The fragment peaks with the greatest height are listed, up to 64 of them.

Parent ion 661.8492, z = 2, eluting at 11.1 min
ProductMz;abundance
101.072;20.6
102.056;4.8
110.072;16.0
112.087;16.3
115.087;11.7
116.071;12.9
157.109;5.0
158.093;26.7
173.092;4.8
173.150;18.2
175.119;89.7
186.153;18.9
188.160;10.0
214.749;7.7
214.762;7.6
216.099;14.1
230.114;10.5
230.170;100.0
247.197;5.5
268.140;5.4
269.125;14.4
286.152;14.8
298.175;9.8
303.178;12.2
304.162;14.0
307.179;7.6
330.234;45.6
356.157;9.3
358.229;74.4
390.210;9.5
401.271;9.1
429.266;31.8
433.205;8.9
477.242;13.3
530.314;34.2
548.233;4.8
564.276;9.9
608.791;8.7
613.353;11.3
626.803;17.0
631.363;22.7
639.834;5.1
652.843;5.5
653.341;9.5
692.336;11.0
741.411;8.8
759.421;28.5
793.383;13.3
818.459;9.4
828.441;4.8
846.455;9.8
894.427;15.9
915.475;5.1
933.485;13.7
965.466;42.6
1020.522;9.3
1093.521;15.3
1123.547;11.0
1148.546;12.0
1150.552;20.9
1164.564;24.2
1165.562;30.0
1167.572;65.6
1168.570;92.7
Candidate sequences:
1. (tmt)-QATTQSSSQR - 0.99
Matched intensity: 61%
Precursor neutral mass: 1321.684 Da
Interpreted peaks:
- y(1), 175.119
- y(2), 303.178
- y(3), 390.210
- y(4), 477.242
- y(5), 564.276
- y(6), 692.336
- y(7), 793.383
- y(8), 894.427
- y(9), 965.466
- b(1), 358.229
- b(2), 429.266
- b(3), 530.314
- b(4), 631.363
- b(5), 759.421
- b(6), 846.455
- b(7), 933.485
- b(8), 1020.522
- y(1)-H2O, 157.109
- y(1)-NH3, 158.093
- y(2)-NH3, 286.152
- b(4)-H2O, 613.353
- b(5)-H2O, 741.411
- b(6)-H2O, 828.441
- b(7)-H2O, 915.475
- a(1), 330.234
- a(2), 401.271
- a(6), 818.459
- prec-H2O++, 652.843
- prec-NH3++, 653.341
- int(AT), 173.092
- int(QS), 216.099
- int(TQ), 230.114
- immonium Q, 101.072
- immonium R-NH3, 112.087
- cleaved tag, 230.170

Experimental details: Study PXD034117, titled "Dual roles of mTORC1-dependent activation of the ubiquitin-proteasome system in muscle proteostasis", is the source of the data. The sample originates from Mus musculus. Experimental condition: material: skeletal muscle. The protease used was trypsin. Tandem mass spectra were obtained on Q Exactive HF.